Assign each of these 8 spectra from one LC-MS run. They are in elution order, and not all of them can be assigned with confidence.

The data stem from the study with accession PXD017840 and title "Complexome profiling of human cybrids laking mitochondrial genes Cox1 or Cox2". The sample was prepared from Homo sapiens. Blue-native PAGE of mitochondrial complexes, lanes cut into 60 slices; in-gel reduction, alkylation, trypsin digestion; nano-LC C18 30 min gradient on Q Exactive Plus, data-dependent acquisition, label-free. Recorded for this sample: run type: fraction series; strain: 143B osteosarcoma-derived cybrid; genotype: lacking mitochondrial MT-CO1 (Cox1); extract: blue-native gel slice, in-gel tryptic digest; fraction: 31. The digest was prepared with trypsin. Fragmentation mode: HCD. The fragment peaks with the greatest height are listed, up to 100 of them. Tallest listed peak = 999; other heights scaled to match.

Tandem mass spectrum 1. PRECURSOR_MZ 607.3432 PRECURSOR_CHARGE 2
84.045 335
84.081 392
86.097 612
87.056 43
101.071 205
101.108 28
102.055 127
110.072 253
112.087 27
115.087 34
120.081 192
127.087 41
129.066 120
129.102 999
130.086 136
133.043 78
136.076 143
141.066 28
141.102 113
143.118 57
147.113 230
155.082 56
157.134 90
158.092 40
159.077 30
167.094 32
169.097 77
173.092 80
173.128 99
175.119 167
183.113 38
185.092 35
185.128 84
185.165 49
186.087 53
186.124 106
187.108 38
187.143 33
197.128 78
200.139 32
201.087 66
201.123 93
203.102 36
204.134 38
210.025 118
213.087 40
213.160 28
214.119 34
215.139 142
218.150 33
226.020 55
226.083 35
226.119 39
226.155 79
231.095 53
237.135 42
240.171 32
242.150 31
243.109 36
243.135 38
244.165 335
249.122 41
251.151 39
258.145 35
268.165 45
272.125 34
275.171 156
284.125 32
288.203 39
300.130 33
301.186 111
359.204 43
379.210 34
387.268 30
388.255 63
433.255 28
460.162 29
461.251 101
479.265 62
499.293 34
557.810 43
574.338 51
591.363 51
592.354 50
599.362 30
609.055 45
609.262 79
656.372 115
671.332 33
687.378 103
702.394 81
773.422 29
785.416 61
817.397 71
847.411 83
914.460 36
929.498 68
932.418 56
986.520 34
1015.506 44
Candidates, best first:
* VKGDVD[Carbamidomethyl]VSLPK 50%
* VKGD[Carbamidomethyl]VDVSLPK 15%
* VK[Carbamidomethyl]GDVDVSLPK 5%
Fragment ions (best match): immonium K-NH3 at 84.081, immonium L/I at 86.097, immonium K at 101.108, y1-H2O at 129.102, y1-NH3 at 130.086, y1 at 147.113, y2-H2O at 226.155, y2 at 244.165, b3-NH3 at 268.165, b5 at 499.293, y10^2+ at 557.810, b6 at 671.332, y8 at 929.498, y9 at 986.520

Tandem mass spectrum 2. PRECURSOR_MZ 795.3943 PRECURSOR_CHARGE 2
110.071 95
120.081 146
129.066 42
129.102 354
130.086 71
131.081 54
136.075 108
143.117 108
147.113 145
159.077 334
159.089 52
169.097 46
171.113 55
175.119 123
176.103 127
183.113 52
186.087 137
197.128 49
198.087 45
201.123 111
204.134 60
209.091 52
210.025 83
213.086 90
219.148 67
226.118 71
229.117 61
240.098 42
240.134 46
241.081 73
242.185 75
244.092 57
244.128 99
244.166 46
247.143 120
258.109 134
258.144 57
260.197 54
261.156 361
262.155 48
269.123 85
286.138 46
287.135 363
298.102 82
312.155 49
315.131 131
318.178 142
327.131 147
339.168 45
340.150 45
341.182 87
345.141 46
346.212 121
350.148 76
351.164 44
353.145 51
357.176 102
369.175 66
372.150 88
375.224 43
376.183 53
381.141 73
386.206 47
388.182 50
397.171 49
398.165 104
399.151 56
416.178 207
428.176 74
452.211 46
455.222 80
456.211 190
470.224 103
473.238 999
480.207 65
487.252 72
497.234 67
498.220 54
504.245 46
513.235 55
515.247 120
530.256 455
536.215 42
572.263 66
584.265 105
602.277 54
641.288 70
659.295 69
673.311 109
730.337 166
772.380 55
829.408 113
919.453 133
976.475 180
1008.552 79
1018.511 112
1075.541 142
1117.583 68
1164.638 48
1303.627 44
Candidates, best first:
* TGQEVVFVAE[Carbamidomethyl]PDNK 70%
Fragment ions: immonium F at 120.081, y1-H2O at 129.102, y1-NH3 at 130.086, a2 at 131.081, internal-VA-CO at 143.117, y1 at 147.113, b2 at 159.077, internal-VA at 171.113, internal-GQ at 186.087, internal-EV-CO at 201.123, internal-PD at 213.086, internal-VF-CO at 219.148, internal-EV at 229.117, internal-QE-H2O at 240.098, y2-NH3 at 244.128, internal-VF at 247.143, internal-QE at 258.109, y2 at 261.156, b3-H2O at 269.123, b3 at 287.135, internal-GQE at 315.131, internal-PDN at 327.131, internal-QEV-H2O at 339.168, internal-VVF at 346.212, internal-QEV at 357.176, y3 at 376.183, a4 at 388.182, b4-H2O at 398.165, b4-NH3 at 399.151, b4 at 416.178, y4-H2O at 455.222, y4-NH3 at 456.211, y4 at 473.238, a5 at 487.252, b5-H2O at 497.234, b5-NH3 at 498.220, internal-FVAE[Carbamidomethyl] at 504.245, b5 at 515.247, y5-H2O at 641.288, y5 at 659.295, y6 at 730.337, y7 at 829.408, y8 at 976.475, y9 at 1075.541

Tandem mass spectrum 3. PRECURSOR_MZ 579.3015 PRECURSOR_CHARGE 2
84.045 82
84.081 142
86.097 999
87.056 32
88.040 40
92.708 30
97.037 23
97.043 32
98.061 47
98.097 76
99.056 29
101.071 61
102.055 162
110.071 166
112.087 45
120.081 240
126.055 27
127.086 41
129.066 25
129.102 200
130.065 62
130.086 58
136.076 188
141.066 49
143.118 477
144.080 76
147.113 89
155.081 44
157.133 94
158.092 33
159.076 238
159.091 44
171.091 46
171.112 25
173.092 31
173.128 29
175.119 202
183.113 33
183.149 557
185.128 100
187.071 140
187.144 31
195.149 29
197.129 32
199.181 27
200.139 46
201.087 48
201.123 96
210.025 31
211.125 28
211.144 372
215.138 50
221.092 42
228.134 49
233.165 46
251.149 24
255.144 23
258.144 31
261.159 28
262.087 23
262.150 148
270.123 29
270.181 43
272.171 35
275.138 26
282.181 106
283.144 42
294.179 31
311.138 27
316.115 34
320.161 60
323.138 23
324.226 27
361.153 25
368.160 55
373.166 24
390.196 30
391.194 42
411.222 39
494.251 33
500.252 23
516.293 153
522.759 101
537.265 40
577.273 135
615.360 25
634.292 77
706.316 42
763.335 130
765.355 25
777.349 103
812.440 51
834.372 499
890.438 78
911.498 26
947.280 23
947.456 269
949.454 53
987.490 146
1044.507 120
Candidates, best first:
* IPLAE[Carbamidomethyl]WESR 75%
Fragment ions: immonium E-H2O at 84.045, immonium L/I at 86.097, immonium E at 102.055, immonium R-NH3 at 112.087, internal-LA-CO at 157.133, y1-NH3 at 158.092, immonium W at 159.091, y1 at 175.119, a2 at 183.149, internal-LA at 185.128, b2 at 211.144, y2 at 262.150, internal-PLA at 282.181, b3 at 324.226, y5-H2O^2+ at 373.166, y3 at 391.194, y8^2+ at 522.759, y4 at 577.273, y5 at 763.335, y6 at 834.372, y7 at 947.456, y8 at 1044.507

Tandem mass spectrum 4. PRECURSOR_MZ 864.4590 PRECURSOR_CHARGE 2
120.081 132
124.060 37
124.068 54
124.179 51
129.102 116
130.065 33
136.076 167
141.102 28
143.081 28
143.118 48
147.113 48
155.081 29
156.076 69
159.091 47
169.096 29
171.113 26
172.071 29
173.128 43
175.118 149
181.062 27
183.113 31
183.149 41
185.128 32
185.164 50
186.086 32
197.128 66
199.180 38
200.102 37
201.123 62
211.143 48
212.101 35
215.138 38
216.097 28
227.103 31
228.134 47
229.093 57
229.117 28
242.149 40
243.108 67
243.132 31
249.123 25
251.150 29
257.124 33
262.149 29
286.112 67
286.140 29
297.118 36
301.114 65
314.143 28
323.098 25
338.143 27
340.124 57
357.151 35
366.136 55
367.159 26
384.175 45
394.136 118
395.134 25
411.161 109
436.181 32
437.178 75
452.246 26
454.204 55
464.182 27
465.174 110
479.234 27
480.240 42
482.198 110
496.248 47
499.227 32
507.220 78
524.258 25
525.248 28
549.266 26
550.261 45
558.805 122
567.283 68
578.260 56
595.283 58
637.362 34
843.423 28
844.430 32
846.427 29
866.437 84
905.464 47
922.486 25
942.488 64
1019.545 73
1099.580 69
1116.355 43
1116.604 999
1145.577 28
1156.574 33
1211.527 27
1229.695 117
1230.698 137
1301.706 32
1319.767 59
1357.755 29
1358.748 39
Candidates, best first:
* AANNGALPPD[Carbamidomethyl]LSYIVR 70%
Fragment ions: immonium Y at 136.076, b2 at 143.081, y1 at 175.118, internal-GAL at 242.149, internal-NGA at 243.108, b3 at 257.124, internal-NNG at 286.112, internal-ANNG at 357.151, internal-PPD[Carbamidomethyl] at 367.159, b5-NH3 at 411.161, b6-NH3 at 482.198, b6 at 499.227, y9^2+ at 558.805, b7-NH3 at 595.283, y5 at 637.362, y7-NH3 at 905.464, y7 at 922.486, y8 at 1019.545, y9-NH3 at 1099.580, y9 at 1116.604, y10 at 1229.695, y10 isotope at 1230.698, y12 at 1357.755, y12 isotope at 1358.748

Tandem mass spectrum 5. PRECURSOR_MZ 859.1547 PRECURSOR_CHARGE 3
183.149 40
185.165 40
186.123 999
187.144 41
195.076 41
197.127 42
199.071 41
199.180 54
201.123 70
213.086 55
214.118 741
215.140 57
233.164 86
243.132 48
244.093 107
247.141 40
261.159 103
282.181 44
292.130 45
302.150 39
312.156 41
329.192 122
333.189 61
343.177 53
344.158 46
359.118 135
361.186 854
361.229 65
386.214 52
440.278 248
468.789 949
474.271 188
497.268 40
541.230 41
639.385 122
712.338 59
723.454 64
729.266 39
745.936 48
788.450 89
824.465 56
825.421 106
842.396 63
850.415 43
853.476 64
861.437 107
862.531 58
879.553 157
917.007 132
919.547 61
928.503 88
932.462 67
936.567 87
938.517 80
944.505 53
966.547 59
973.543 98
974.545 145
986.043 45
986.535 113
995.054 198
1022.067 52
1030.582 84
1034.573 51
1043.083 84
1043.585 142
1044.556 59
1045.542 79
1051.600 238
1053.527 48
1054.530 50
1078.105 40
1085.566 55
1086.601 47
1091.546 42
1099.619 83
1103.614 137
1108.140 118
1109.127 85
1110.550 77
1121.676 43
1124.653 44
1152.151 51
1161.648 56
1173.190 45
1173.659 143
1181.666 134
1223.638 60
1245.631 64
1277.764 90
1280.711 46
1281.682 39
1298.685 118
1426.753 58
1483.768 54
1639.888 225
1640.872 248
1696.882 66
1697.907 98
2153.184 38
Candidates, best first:
* NVFIIGATNRPDIID[Carbamidomethyl]PAILRPGR 25%
Fragment ions: a2 at 186.123, internal-PD at 213.086, b2 at 214.118, internal-FI-CO at 233.164, internal-VF at 247.141, internal-FI at 261.159, internal-PAI at 282.181, y3 at 329.192, a3 at 333.189, b3-H2O at 343.177, b3-NH3 at 344.158, b3 at 361.186, y8^2+ at 440.278, b4 at 474.271, y11^2+ at 639.385, precursor-NH3^3+ at 853.476, y8-NH3 at 862.531, y8 at 879.553, y17^2+ at 966.547, y18-H2O^2+ at 986.043, y18-NH3^2+ at 986.535, y18^2+ at 995.054, y9-NH3 at 1034.573, y19-NH3^2+ at 1043.083, y19-NH3^2+ isotope at 1043.585, y9 at 1051.600, b10 at 1086.601, y20-NH3^2+ at 1099.619, y20^2+ at 1108.140, y21^2+ at 1181.666, y11 at 1277.764, b12 at 1298.685, b15 at 1696.882

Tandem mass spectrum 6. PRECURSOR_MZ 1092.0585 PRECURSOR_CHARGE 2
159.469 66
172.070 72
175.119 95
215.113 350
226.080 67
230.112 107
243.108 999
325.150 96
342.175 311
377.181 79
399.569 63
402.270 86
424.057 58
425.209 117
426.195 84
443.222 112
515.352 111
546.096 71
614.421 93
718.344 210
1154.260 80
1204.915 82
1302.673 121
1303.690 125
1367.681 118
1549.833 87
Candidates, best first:
* [Carbamidomethyl]-NAVTQFVSSM[Oxidation]SASADVLALAK 40%
Fragment ions: b1 at 172.070, a2 at 215.113, b2-NH3 at 226.080, internal-TQ at 230.112, b2 at 243.108, b3-NH3 at 325.150, b3 at 342.175, internal-TQF at 377.181, y4 at 402.270, b4-H2O at 425.209, b4-NH3 at 426.195, b4 at 443.222, y5 at 515.352, y6 at 614.421, b6 at 718.344

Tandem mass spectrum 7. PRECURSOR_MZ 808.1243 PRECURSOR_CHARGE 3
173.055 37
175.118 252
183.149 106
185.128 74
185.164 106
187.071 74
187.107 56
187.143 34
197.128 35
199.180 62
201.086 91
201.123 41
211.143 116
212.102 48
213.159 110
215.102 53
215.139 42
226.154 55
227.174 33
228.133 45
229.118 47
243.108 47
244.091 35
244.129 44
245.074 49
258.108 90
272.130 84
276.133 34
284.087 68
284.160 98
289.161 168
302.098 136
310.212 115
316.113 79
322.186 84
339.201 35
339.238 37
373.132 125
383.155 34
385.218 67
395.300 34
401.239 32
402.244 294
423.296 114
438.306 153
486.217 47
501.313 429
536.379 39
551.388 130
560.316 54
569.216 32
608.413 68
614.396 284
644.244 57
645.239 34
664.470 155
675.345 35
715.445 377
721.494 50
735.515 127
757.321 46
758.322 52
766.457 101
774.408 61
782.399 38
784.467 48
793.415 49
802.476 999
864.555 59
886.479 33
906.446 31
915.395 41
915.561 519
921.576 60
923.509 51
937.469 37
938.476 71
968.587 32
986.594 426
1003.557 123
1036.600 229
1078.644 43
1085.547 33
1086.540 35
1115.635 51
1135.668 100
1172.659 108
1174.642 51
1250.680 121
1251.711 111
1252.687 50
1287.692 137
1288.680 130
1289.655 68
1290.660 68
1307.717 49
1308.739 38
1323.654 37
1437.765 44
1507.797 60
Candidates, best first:
* KPLVIIAED[Carbamidomethyl]VDGEALSTLVLNR 45%
* KPLVIIAE[Carbamidomethyl]DVDGEALSTLVLNR 30%
Fragment ions (best match): internal-DG at 173.055, y1 at 175.118, internal-IA at 185.128, internal-LV-CO at 185.164, internal-GE at 187.071, internal-VD-CO at 187.107, internal-TL-CO at 187.143, internal-TL-H2O at 197.128, internal-II-CO at 199.180, internal-AE at 201.086, internal-LS at 201.123, b4-NH3^2+ at 211.143, internal-LV at 213.159, internal-VD at 215.102, internal-TL at 215.139, b2 at 226.154, internal-II at 227.174, internal-LN at 228.133, internal-GEA at 258.108, internal-ED[Carbamidomethyl]-H2O at 284.087, y2 at 289.161, internal-ED[Carbamidomethyl] at 302.098, internal-PLV at 310.212, b3 at 339.238, internal-AED[Carbamidomethyl] at 373.132, y3-NH3 at 385.218, internal-STLV at 401.239, y3 at 402.244, internal-PLVI at 423.296, b4 at 438.306, internal-IAED[Carbamidomethyl] at 486.217, y4 at 501.313, internal-PLVII at 536.379, b5 at 551.388, y5 at 614.396, b6 at 664.470, y6 at 715.445, b7 at 735.515, y7-H2O at 784.467, y7 at 802.476, b8 at 864.555, y8 at 915.561, y9-H2O at 968.587, y9 at 986.594, b9 at 1036.600, y10 at 1115.635, b10 at 1135.668, y11 at 1172.659, y12 at 1287.692, b12 at 1307.717, b14 at 1507.797

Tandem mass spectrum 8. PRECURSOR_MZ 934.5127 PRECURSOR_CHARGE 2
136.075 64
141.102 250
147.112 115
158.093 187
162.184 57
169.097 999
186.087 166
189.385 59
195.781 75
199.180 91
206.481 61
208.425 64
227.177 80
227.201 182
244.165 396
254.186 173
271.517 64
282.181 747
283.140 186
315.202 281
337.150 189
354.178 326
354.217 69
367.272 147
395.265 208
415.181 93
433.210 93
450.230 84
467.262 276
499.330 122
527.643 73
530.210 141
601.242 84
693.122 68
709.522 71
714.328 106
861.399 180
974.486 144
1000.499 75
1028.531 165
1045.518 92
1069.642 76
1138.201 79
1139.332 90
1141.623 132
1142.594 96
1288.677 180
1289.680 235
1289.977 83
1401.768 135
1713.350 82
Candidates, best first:
* NAPAIIFIDELD[Carbamidomethyl]AIAPK 30%
* NAPAIIFID[Carbamidomethyl]ELDAIAPK 25%
* NAPAIIFIDE[Carbamidomethyl]LDAIAPK 20%
Fragment ions (best match): y1 at 147.112, a2 at 158.093, b2 at 186.087, y2 at 244.165, internal-PAI at 282.181, b3 at 283.140, y3 at 315.202, b4-NH3 at 337.150, b4 at 354.178, internal-PAII at 395.265, internal-ELD[Carbamidomethyl] at 415.181, b5-NH3 at 450.230, b5 at 467.262, y5 at 499.330, internal-DELD[Carbamidomethyl] at 530.210, y9 at 1028.531, y10 at 1141.623, y11 at 1288.677, y11 isotope at 1289.680, y12 at 1401.768